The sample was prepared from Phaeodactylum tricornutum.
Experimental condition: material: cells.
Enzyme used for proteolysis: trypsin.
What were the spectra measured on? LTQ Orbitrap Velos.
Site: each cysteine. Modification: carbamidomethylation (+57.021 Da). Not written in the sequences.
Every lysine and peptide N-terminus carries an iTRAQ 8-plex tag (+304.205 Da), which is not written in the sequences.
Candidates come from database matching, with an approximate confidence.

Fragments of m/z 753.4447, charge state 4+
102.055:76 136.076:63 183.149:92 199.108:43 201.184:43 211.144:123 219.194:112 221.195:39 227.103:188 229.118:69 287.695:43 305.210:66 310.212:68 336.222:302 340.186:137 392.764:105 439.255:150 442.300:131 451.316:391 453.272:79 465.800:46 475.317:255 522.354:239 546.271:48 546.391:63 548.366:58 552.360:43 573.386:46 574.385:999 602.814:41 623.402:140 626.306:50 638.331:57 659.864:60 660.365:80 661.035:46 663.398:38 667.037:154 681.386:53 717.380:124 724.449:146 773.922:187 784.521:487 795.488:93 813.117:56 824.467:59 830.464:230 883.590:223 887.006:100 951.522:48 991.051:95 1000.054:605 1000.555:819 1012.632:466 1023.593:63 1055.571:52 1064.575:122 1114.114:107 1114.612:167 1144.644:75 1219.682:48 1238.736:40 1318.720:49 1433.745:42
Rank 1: GLVPIVEPEILIDGTHDLATTAK
Match confidence: 99%
PTMs: only the fixed ones
Formula: C122[13C]14H228N32[15N]2O41
Calculated monoisotopic mass: 3009.7212 Da
Mass error: +9.5 ppm
Backbone bonds with an ion: 17 of 22
From protein: Fructose-bisphosphate aldolase (PTTT1_LOCUS32961, A0A8J9TRB0)
Position in protein: 126-148
Precursor neutral mass: 3009.750 Da
Stretches of unproven order: G1-L2, P4-I5, G14-H16, D17-L18
Marked peaks:
451.316 → y1
522.354 → y2
623.402 → y3
724.449 → y4
795.488 → y5
1023.593 → y7
1318.720 → y10
659.864 → y10²⁺
1433.745 → y11
717.380 → y11²⁺
773.922 → y12²⁺
830.464 → y13²⁺
887.006 → y14²⁺
951.522 → y15²⁺
1000.054 → y16²⁺
667.037 → y16³⁺
1064.575 → y17²⁺
1114.114 → y18²⁺
813.117 → y20³⁺
475.317 → b2
574.385 → b3
784.521 → b5
883.590 → b6
1012.632 → b7
1238.736 → b9
991.051 → y16-H2O²⁺
1055.571 → y17-H2O²⁺
546.391 → a3
183.149 → internal-PI-CO
199.108 → internal-EP-CO
211.144 → internal-PI
227.103 → internal-EP
229.118 → internal-VE
310.212 → internal-LVP
340.186 → internal-PEI
439.255 → internal-PIVE
453.272 → internal-PEIL
102.055 → imm. E
305.210 → intact tag
660.365 → y10²⁺ 13C
1000.555 → y16²⁺ 13C
1114.612 → y18²⁺ 13C